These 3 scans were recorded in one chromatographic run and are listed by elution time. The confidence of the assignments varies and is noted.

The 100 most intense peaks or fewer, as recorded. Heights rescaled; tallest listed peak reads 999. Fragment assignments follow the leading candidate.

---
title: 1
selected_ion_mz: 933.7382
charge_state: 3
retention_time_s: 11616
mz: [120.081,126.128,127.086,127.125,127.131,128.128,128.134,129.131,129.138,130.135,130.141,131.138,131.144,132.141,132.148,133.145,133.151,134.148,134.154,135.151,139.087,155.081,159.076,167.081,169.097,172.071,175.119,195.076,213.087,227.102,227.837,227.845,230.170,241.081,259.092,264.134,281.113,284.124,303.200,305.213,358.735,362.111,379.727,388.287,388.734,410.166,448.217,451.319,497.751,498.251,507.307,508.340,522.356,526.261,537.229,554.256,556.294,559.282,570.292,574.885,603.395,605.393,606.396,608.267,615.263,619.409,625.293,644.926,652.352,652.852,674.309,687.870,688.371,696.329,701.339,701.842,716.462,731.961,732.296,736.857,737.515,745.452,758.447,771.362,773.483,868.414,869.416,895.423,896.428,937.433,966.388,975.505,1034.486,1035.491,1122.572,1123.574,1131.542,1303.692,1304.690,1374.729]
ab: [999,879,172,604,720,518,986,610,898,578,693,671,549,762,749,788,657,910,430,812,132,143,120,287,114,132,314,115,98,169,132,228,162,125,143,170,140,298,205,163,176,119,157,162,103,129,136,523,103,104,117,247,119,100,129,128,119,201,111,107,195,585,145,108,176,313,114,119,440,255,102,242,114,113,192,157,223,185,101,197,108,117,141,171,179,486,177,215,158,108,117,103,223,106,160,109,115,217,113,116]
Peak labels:
175.12,y1
966.39,y8
570.29,b7²⁺
701.34,b9²⁺
736.86,b10²⁺
559.28,y5-H3PO4
674.31,y6-H3PO4
771.36,y7-H3PO4
868.41,y8-H3PO4
615.26,y11-H3PO4²⁺
758.45,b4-H3PO4
379.73,b4-H3PO4²⁺
1303.69,b9-H3PO4
652.35,b9-H3PO4²⁺
1374.73,b10-H3PO4
687.87,b10-H3PO4²⁺
284.12,internal-DAP
362.11,internal-PPS[Phospho]
120.08,Imm-F
305.21,tag ion
126.13,reporter ion
127.13,reporter ion
127.13,reporter ion
128.13,reporter ion
128.13,reporter ion
129.13,reporter ion
129.14,reporter ion
130.14,reporter ion
130.14,reporter ion
131.14,reporter ion
131.14,reporter ion
132.14,reporter ion
132.15,reporter ion
133.15,reporter ion
133.15,reporter ion
134.15,reporter ion
134.15,reporter ion
135.15,reporter ion
652.85,b9-H3PO4²⁺ iso1
688.37,b10-H3PO4²⁺ iso1
701.84,b9²⁺ iso1
869.42,y8-H3PO4 iso1
1304.69,b9-H3PO4 iso1
Best hit: [TMTpro]-RLS[Phospho]DSPVFDAPPS[Phospho]PPDSLS[Phospho]DR
Probability: 45%
Other possibilities: [TMTpro]-RLS[Phospho]DSPVFDAPPS[Phospho]PPDS[Phospho]LSDR (prob. 35%); anything else (prob. 20%)

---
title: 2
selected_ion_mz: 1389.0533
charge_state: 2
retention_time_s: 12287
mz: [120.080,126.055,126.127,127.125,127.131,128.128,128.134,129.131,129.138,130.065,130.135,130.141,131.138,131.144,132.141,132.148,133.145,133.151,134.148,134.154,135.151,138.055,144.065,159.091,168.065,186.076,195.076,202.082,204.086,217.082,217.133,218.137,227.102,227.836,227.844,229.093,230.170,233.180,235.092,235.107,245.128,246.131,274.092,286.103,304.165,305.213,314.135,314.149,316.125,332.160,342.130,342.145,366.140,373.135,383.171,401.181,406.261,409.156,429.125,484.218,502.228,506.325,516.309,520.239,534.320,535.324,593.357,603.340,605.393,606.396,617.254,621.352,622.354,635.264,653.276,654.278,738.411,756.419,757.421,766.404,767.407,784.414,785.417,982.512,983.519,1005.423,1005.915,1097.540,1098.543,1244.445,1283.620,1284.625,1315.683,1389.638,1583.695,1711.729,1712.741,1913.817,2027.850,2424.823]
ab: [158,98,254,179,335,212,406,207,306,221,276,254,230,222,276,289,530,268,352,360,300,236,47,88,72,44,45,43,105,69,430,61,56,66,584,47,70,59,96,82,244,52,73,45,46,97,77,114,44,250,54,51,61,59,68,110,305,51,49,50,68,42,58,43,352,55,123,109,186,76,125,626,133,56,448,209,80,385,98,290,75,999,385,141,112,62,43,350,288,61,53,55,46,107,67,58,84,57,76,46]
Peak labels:
235.09,y2
409.16,y4
653.28,y6
406.26,b1
534.32,b2
621.35,b3
784.41,b4
982.51,b6
1097.54,b7
1283.62,b8
217.08,y2-H2O
635.26,y6-H2O
516.31,b2-H2O
603.34,b3-H2O
766.40,b4-H2O
1711.73,b12-H3PO4
506.33,a2
593.36,a3
756.42,a4
202.08,internal-SN
217.13,internal-PF-CO
229.09,internal-NN
235.11,internal-FS
245.13,internal-PF
314.14,internal-PTD
314.15,internal-PFS-H2O
316.13,internal-SNN
332.16,internal-PFS
520.24,internal-PFSST
120.08,Imm-F
159.09,Imm-W
305.21,tag ion
126.13,reporter ion
127.13,reporter ion
127.13,reporter ion
128.13,reporter ion
128.13,reporter ion
129.13,reporter ion
129.14,reporter ion
130.14,reporter ion
130.14,reporter ion
131.14,reporter ion
131.14,reporter ion
132.14,reporter ion
132.15,reporter ion
133.15,reporter ion
133.15,reporter ion
134.15,reporter ion
134.15,reporter ion
135.15,reporter ion
218.14,internal-PF-CO iso1
246.13,internal-PF iso1
535.32,b2 iso1
622.35,b3 iso1
654.28,y6 iso1
757.42,a4 iso1
767.41,b4-H2O iso1
785.42,b4 iso1
983.52,b6 iso1
1098.54,b7 iso1
1284.63,b8 iso1
1712.74,b12-H3PO4 iso1
Best hit: [TMTpro]-TQSYPTDWS[Phospho]DDESNNPFSSTD
Probability: 80%
Other possibilities: [TMTpro]-TQSYPTDWSDDES[Phospho]NNPFSSTD (prob. 20%)
Source protein: Protein kinase C and casein kinase substrate in neurons protein 2 (PACSIN2, Q9UNF0); Position in protein: 391-411; Organism: Homo sapiens

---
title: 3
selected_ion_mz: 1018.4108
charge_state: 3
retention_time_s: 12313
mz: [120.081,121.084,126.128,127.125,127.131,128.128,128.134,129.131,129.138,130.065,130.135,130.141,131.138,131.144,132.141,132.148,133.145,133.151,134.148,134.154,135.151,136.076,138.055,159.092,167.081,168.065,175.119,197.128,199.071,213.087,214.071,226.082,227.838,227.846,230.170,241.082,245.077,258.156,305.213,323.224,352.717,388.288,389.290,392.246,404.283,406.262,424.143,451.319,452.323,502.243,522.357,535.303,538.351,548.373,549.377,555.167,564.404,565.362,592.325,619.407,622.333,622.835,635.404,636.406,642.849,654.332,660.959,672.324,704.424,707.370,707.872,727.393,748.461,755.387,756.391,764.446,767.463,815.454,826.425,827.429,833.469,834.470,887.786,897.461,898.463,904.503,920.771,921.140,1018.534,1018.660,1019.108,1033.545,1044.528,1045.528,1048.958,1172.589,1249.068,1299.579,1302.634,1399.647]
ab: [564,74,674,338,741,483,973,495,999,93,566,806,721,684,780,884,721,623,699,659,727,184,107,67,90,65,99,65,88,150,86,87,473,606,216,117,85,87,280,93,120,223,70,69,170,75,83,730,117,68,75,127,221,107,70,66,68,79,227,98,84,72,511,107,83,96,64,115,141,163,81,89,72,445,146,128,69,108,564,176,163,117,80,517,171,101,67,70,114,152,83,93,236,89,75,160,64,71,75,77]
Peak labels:
451.32,y1
538.35,y2
635.40,y3
406.26,b1
535.30,b2
592.33,b3
755.39,b4
826.43,b5
897.46,b6
1044.53,b7
1172.59,b8
704.42,y4-H3PO4
352.72,y4-H3PO4²⁺
833.47,y5-H3PO4
904.50,y6-H3PO4
1033.55,y7-H3PO4
727.39,a4
245.08,internal-ED
120.08,Imm-F
136.08,Imm-Y
305.21,tag ion
126.13,reporter ion
127.13,reporter ion
127.13,reporter ion
128.13,reporter ion
128.13,reporter ion
129.13,reporter ion
129.14,reporter ion
130.14,reporter ion
130.14,reporter ion
131.14,reporter ion
131.14,reporter ion
132.14,reporter ion
132.15,reporter ion
133.15,reporter ion
133.15,reporter ion
134.15,reporter ion
134.15,reporter ion
135.15,reporter ion
121.08,Imm-F iso1
452.32,y1 iso1
636.41,y3 iso1
756.39,b4 iso1
827.43,b5 iso1
834.47,y5-H3PO4 iso1
898.46,b6 iso1
1045.53,b7 iso1
Best hit: [TMTpro]-TEGYAAFQEDS[Phospho]S[Phospho]GDEAES[Phospho]PSK[TMTpro]
Probability: 95%
Source protein: RalA-binding protein 1 (RALBP1, Q15311); Position in protein: 82-102; Organism: Homo sapiens

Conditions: The sample is from Homo sapiens. The study identifies TBK1 phosphorylation targets linked to ALS/FTD by comparing isogenic induced pluripotent stem cell lines with different TBK1 genotypes, both as proliferating stem cells and as induced excitatory neurons. Samples were multiplexed with TMTpro 18-plex labels and analysed by phosphoproteomics normalised to protein abundance. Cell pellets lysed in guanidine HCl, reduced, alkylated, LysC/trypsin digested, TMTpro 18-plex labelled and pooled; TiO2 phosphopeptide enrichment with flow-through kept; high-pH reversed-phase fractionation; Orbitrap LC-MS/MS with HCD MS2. Conditions of this sample: method: TMTpro 18-plex, Orbitrap HCD MS2. The digestion used trypsin. MS/MS fragmentation: HCD.